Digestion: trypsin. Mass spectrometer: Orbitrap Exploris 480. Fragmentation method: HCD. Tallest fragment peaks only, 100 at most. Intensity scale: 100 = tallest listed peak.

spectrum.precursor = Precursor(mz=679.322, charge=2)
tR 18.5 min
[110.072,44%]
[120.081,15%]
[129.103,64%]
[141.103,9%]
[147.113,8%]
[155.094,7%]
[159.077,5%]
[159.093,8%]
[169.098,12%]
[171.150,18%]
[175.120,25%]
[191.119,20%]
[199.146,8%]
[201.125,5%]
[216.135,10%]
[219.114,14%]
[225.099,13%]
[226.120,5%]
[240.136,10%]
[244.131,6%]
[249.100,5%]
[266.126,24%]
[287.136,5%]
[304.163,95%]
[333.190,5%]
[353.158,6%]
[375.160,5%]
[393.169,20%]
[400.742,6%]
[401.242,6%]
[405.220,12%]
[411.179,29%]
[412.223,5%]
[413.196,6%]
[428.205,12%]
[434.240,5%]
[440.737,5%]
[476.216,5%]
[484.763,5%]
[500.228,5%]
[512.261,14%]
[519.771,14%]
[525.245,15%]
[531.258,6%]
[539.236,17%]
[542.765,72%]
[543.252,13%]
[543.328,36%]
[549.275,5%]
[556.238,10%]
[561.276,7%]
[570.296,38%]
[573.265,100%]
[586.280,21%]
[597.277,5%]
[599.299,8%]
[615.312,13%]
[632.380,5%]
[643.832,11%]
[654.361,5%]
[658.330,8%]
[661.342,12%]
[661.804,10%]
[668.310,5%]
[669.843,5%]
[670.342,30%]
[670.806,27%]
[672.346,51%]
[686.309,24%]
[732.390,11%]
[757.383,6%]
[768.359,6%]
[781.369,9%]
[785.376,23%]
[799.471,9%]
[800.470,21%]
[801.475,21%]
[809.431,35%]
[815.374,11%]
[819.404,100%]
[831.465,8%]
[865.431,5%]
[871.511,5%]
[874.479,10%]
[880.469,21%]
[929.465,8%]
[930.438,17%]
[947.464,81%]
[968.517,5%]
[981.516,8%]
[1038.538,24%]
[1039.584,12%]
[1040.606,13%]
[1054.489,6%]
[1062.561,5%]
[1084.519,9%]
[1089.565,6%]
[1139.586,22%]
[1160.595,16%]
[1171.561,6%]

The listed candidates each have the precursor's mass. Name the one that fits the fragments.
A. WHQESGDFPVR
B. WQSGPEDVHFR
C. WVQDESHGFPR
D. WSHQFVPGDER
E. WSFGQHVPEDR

WSHQFVPGDER, choice D. Per candidate, the matched b and y ions number 3 for A, 3 for B, 3 for C, 15 for D and 6 for E.

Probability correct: 99%
Assignments: 110.07 H immonium, 120.08 F immonium, 159.09 W immonium, 175.12 y1, 225.10 int. SH, 266.13 int. HQ, 287.14 y5(2+), 304.16 y2, 353.16 int. SHQ, 393.17 b3-H2O, 411.18 b3, 413.20 int. HQF, 476.22 y4, 500.23 int. SHQF, 512.26 int. HQFV, 539.24 b4, 542.77 y9(2+), 556.24 y5-NH3, 573.27 y5, 586.28 y10(2+), 670.81 precursor-NH3(2+), 686.31 b5, 757.38 a6, 785.38 b6, 819.40 y7, 930.44 y8-NH3, 947.46 y8, 1084.52 y9, 1171.56 y10